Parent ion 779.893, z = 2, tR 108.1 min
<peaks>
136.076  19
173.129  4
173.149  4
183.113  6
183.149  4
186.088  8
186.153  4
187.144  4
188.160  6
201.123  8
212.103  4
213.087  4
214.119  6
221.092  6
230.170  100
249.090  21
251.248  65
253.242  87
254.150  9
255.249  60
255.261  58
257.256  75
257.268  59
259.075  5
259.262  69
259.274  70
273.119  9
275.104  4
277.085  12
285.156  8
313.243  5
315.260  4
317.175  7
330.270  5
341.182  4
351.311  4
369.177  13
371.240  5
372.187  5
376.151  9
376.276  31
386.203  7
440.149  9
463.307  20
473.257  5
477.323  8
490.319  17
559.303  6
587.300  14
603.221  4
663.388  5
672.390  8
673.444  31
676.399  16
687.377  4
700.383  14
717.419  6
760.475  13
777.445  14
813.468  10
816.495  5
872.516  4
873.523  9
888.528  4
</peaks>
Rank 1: M[Oxidation]EYGATLTWNK[TMT6plex]
Conf.: 80%
Lower-ranked matches: something else, 20%
Fragment assignments: 136.08 = immonium Y; 213.09 = b2-CH4SO; 230.17 = cleaved tag; 249.09 = a2; 259.08 = b2-H2O; 277.09 = b2; 376.15 = b3-CH4SO; 376.28 = y1; 440.15 = b3; 490.32 = y2; 676.40 = y3; 777.45 = y4; 872.52 = y5-H2O

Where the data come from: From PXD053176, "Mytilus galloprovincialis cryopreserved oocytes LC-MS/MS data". The sample analysed here came from Mytilus galloprovincialis. Sample details: material: oocytes; multiplexed conditions: seawater control, DMSO 1.5 M, ethylene glycol 1.5 M, each cryoprotectant with flash freezing or monitored slow freezing; fraction: 4. Digestion enzyme: trypsin. Data were collected on LTQ Orbitrap Elite.